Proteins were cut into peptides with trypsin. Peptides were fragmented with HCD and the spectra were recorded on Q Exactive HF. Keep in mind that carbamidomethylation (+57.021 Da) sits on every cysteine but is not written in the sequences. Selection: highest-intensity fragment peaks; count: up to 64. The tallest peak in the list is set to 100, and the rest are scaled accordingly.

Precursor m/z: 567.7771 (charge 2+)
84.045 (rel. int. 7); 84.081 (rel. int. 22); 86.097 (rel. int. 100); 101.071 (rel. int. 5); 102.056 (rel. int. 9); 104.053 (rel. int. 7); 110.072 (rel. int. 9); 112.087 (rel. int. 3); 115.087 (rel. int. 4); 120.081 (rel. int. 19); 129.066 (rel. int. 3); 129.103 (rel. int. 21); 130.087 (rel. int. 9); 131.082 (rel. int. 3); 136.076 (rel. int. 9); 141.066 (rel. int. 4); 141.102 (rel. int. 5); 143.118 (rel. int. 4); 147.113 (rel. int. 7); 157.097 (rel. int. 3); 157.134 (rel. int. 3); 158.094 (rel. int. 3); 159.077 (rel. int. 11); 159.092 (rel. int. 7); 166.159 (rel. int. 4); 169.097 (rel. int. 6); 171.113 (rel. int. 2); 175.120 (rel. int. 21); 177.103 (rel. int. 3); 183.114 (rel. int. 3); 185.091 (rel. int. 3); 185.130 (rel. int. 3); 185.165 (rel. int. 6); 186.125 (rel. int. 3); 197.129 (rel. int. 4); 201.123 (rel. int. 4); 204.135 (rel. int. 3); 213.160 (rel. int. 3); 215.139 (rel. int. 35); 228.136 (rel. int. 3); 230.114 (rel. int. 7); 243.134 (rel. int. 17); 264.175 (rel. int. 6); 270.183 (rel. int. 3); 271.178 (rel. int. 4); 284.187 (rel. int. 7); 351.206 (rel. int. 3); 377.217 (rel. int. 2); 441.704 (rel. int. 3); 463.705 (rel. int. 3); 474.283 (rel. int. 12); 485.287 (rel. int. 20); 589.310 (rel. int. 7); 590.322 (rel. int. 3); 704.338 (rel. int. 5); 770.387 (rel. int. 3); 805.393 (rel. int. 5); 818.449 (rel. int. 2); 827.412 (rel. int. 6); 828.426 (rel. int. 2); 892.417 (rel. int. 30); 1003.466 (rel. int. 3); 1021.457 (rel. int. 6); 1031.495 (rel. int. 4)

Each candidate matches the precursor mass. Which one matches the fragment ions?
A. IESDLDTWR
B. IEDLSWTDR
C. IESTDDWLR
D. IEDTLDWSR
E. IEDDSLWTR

C, sequence IESTDDWLR. How many b and y ions match? 5 for A, 4 for B, 8 for C, 4 for D and 4 for E.

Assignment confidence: very strong
Matched peaks:
84.045 immonium E-H2O
86.097 immonium L/I
102.056 immonium E
112.087 immonium R-NH3
158.094 y1-NH3
159.092 immonium W
175.120 y1
215.139 a2
243.134 b2
271.178 y2-NH3
474.283 y3
589.310 y4
704.338 y5
805.393 y6
892.417 y7
1021.457 y8
Further peaks fit a co-eluting peptide: TGAAGVLVGFGGGAAHTTR (3+, m/z 567.30): b2 159.077, b3 230.114, y3 377.217, y8 770.387, y9 827.412